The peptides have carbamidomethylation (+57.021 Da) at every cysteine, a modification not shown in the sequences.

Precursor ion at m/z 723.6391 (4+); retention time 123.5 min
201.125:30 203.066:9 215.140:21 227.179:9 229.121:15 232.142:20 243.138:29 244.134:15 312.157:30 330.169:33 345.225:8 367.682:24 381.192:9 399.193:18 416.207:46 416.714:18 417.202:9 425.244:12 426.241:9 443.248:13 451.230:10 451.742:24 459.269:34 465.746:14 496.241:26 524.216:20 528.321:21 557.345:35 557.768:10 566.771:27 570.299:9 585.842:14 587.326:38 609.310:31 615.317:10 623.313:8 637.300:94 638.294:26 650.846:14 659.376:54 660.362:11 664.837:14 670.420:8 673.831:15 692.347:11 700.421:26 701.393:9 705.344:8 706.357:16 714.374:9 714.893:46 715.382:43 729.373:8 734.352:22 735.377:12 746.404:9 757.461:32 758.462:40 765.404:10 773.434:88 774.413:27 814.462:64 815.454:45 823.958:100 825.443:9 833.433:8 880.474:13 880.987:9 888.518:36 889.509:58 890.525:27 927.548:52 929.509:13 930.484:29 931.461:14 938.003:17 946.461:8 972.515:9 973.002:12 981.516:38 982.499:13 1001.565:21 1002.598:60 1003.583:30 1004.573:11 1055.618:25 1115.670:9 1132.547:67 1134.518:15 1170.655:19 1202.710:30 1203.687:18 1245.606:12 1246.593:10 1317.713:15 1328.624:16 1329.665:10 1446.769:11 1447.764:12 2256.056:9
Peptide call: GEEAHLPPVSDLTVEFDKLNLQNIGR
Confidence: near certain
Modifications: none
Elemental formula: C127H203N35O42
Calculated monoisotopic mass: 2890.4825 Da
Source protein: Ankyrin repeat and LEM domain-containing protein 2 (ANKLE2, Q86XL3)
Residues: 721-746
Species: Homo sapiens
Neutral mass: 2890.527 Da
Residues whose order the peaks leave open: G1-H5, G25-R26
Peak assignments:
823.958,y14++
637.300,b6
773.434,y13++
1132.547,b11
814.462,y7
659.376,y11++
927.548,y8
416.207,b8++
714.893,y12-H2O++
815.454,y14-NH3++
715.382,y12-NH3++
981.516,y17++
587.326,y5
459.269,y4
330.169,internal DLT
312.157,internal DLT-H2O
201.125,internal TV
930.484,b9
566.771,b11++
496.241,internal PPVSD
700.421,y6
1055.618,y9
367.682,b7++
734.352,b7
528.321,y9++
215.140,internal LT
232.142,y2
524.216,b5
1170.655,y10
399.193,internal PVSD
938.003,y16++
1328.624,b13-H2O
706.357,a7
673.831,b13++
1317.713,y11
229.121,internal DL
465.746,b9++
585.842,y10++
650.846,y11-NH3++
664.837,b13-H2O++
880.474,y15++
929.509,y16-NH3++
1447.764,y12 iso1
1245.606,b12
973.002,y17-NH3++
1446.769,y12
451.230,internal EAHL
557.768,b11-H2O++
203.066,internal SD
972.515,y17-H2O++
714.374,b14-H2O++
570.299,y5-NH3
417.202,internal SDLT
345.225,y3
623.313,b12++

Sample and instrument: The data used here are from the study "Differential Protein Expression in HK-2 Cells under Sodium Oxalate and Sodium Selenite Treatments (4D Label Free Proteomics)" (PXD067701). Taxonomy: Homo sapiens. Experimental condition: strain: HK-2; material: cells. Proteins were proteolysed with trypsin. Instrument and fragmentation method: Q Exactive, HCD.